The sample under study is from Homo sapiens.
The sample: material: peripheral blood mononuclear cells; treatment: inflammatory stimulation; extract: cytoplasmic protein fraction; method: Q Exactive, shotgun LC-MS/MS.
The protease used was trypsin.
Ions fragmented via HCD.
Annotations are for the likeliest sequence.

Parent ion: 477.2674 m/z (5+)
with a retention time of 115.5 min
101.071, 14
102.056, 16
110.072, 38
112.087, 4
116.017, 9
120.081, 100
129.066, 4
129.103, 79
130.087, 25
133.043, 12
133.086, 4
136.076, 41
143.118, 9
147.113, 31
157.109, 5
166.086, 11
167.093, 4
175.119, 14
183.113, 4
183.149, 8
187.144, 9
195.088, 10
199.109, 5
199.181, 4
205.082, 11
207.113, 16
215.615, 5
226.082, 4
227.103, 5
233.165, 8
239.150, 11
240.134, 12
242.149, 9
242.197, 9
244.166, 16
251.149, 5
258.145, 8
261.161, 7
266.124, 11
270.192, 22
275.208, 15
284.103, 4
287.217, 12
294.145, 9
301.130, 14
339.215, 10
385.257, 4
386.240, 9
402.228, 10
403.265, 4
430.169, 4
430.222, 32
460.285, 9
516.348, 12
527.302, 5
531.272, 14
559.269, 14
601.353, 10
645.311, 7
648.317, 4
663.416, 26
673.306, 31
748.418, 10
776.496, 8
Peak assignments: 101.07 imm. Q, 102.06 imm. E, 110.07 imm. H, 112.09 imm. R-NH3, 120.08 imm. F, 129.07 internal AG, 129.10 y1-H2O, 130.09 y1-NH3, 133.04 imm. C(cam), 147.11 y1, 167.09 internal GH-CO, 195.09 internal GH, 215.62 b3++, 233.17 internal IF-CO, 242.15 internal QI, 242.20 a2, 251.15 internal HL, 261.16 internal IF, 266.12 internal AGH, 270.19 b2, 275.21 y2, 385.26 y3-H2O, 386.24 y3-NH3, 402.23 a3, 403.27 y3, 430.22 b3, 516.35 y4, 531.27 a4, 559.27 b4, 601.35 y10-NH3++, 645.31 a5, 663.42 y5, 673.31 b5, 776.50 y6
Leading candidate: RLC[+57.0215]ENIAGHLKDAQIFIQKK (prob. 0.99)
Modified residues: carbamidomethylation on C3; Error: +0.2 ppm; Cleavages seen: 10 of 19; Protein: Catalase (CAT, P04040); Observed mass: 2381.301 Da; Order not shown by the fragments: R1-L2, I6-Q14